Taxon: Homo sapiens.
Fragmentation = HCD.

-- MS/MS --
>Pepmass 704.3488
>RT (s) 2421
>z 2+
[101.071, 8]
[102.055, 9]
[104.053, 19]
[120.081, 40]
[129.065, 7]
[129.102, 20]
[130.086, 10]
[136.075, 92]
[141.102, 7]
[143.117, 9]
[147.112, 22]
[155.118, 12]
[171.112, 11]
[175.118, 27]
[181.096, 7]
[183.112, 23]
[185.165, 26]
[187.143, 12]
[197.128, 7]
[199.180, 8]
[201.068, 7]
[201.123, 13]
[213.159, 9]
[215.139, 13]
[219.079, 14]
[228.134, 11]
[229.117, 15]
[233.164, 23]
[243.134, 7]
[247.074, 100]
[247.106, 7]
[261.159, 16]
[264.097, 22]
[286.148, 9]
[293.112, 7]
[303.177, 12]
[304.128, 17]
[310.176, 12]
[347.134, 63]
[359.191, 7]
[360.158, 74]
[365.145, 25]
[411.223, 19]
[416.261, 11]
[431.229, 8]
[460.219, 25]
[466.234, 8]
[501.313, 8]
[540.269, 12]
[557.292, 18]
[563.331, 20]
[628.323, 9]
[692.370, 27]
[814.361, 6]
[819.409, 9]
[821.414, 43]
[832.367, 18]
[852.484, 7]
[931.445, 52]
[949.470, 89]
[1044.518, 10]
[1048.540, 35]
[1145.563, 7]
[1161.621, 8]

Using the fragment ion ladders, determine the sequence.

The precursor has m/z 704.3488 and charge 2+, which gives a neutral mass of 1406.683 Da.

y ladder from the C-terminus, baseline water + proton = 19.018:
y1 175.118: +156.100 = R
y2 303.177: +128.059 = Q
y3 416.261: +113.084 = L/I
y4 563.331: +147.070 = F
y5 692.370: +129.039 = E
y6 821.414: +129.044 = E
y7 949.470: +128.056 = Q
y8 1048.540: +99.070 = V
y9 1161.621: +113.081 = L/I
Between the last y ion and the whole peptide (MH+): 246.07 = a mass that would fit D + M

b series, N-terminal end first, starting from the mass of a proton (1.007):
b2 247.074: +246.067 = a mass that would fit D + M
b3 360.158: +113.084 = L/I

These steps get as far as (246.067 Da)LVQEEFLQR, leaving the gaps open. Mass does not tell L from I, so L stands for either.

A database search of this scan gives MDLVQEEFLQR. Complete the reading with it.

246.067 Da is MD, whose residues add up to 246.067.
The peptide's calculated mass is 1406.686 Da.

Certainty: 99%
Marked peaks:
y(1) +R	175.12
y(2) +Q	303.18
y(3) +L	416.26
y(4) +F	563.33
y(5) +E	692.37
y(6) +E	821.41
y(7) +Q	949.47
y(8) +V	1048.54
y(9) +L	1161.62
b(2) +MD	247.07
b(3) +L	360.16
y(2)-NH3	286.15
y(7)-H2O++	466.23
a(2)	219.08
internal LV-CO	185.17
internal DL-CO	201.12
internal LV	213.16
internal VQ	228.13
internal DL	229.12
internal FL-CO	233.16
internal FL	261.16
imm Q	101.07
imm E	102.06
imm M	104.05
imm F	120.08